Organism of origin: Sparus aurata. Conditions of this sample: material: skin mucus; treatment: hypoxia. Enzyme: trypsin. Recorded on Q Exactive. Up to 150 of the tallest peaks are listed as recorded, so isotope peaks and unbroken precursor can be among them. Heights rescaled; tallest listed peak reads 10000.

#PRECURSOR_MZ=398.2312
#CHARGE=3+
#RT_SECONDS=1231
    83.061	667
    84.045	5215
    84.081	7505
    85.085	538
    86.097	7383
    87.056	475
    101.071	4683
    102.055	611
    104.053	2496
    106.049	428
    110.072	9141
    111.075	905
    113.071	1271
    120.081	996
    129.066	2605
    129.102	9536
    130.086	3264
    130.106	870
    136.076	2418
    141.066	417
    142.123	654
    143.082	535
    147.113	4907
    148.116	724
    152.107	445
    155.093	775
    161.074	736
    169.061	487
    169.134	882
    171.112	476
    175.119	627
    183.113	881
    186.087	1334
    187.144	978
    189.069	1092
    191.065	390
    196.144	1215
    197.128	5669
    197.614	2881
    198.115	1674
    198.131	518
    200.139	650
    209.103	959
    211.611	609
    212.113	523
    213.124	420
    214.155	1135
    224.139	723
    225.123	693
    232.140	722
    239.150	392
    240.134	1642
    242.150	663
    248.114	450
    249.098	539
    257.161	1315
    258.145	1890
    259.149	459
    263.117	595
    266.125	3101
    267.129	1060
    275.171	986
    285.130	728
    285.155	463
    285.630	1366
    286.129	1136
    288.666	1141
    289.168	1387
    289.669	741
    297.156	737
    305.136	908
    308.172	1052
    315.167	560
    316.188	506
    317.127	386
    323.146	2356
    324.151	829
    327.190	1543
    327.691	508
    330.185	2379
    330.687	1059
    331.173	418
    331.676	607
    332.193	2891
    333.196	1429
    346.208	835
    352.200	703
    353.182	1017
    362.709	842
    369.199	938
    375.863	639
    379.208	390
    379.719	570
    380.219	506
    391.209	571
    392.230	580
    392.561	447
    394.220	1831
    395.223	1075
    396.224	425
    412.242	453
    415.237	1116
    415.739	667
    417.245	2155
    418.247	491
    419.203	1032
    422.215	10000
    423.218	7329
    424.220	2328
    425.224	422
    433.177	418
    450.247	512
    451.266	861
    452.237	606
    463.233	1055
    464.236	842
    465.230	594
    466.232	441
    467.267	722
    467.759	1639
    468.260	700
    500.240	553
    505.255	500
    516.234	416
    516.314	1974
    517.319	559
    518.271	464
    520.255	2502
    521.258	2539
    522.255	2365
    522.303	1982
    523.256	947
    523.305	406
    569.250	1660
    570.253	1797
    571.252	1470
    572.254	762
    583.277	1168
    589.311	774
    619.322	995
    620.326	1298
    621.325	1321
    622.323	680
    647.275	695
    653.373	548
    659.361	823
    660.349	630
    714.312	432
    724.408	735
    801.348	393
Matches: {"QIQVAHVAAQK": "99%"}
Mods: none | Molecular formula: C52H89N17O15 | Calculated monoisotopic mass: 1191.6724 Da | Precursor mass error: -0.5 ppm | Intensity explained: 43% | Protein: Plectin b (LOC115567390, A0A671WSJ2) | Location: 1616-1626 | Species: Sparus aurata | Observed mass: 1191.672 Da
Interpreted peaks: 84.05 [imm Q-NH3]; 84.08 [imm K-NH3]; 85.09 [imm K-NH3+i]; 86.10 [imm L/I]; 101.07 [a1]; 110.07 [imm H]; 111.08 [imm H+i]; 129.10 [y1-H2O]; 130.09 [y1-NH3]; 130.11 [y1-H2O+i]; 147.11 [y1]; 148.12 [y1+i]; 214.16 [a2]; 224.14 [b2-H2O]; 225.12 [b2-NH3]; 242.15 [b2]; 257.16 [y2-H2O]; 258.15 [y2-NH3]; 259.15 [y2-NH3+i]; 275.17 [y2]; 308.17 [internal VAH]; 327.19 [y6²⁺]; 327.69 [y6²⁺+i]; 330.19 [b6-H2O²⁺]; 330.69 [b6-H2O²⁺+i]; 346.21 [y3]; 352.20 [b3-H2O]; 353.18 [b3-NH3]; 362.71 [y7²⁺]; 379.21 [internal AHVA]; 379.72 [b7-H2O²⁺]; 380.22 [b7-H2O²⁺+i]; 392.23 [precursor-H2O³⁺]; 392.56 [precursor-H2O³⁺+i]; 412.24 [y8²⁺]; 415.24 [b8-H2O²⁺]; 415.74 [b8-H2O²⁺+i]; 417.25 [y4]; 418.25 [y4+i]; 451.27 [b4-H2O]; 467.76 [y9-NH3²⁺]; 468.26 [y9-NH3²⁺+i]; 516.31 [y5]; 517.32 [y5+i]; 522.30 [b5-H2O]; 523.31 [b5-H2O+i]; 653.37 [y6]; 659.36 [b6-H2O]; 660.35 [b6-NH3]; 724.41 [y7]